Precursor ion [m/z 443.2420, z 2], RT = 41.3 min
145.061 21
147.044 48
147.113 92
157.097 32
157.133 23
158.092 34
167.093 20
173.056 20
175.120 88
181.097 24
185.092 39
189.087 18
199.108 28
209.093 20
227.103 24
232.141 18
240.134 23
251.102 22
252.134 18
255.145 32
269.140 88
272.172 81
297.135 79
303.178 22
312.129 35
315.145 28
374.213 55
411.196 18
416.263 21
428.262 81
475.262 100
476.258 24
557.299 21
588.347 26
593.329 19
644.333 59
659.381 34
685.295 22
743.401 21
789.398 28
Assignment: EPALTAAGR (confident)
Molecular formula: C37H64N12O13 | Monoisotopic mass: 884.4716 Da | Error: -2.4 ppm | Explained intensity: 30% | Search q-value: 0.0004 | Source protein: Interferon regulatory factor 2 binding protein 2 (Irf2bp2, A0A8I5ZR43) | Position in protein: 311-319 | Species: Rattus norvegicus | Neutral mass: 884.469 Da
Annotated peaks:
m/z 158.092: y1-NH3
m/z 175.120: y1
m/z 199.108: a2
m/z 209.093: b2-H2O
m/z 227.103: b2
m/z 232.141: y2
m/z 303.178: y3
m/z 374.213: y4
m/z 475.262: y5
m/z 588.347: y6
m/z 659.381: y7

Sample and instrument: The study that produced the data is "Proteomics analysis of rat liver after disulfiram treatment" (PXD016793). The sample originates from Rattus norvegicus. Experimental condition: strain: Sprague-Dawley; material: liver; treatment: disulfiram; dose: 100 mg/kg body weight; medium: standard diet; time: 12 weeks. Protease used: trypsin. MS2 spectra: HCD, acquired on Q Exactive.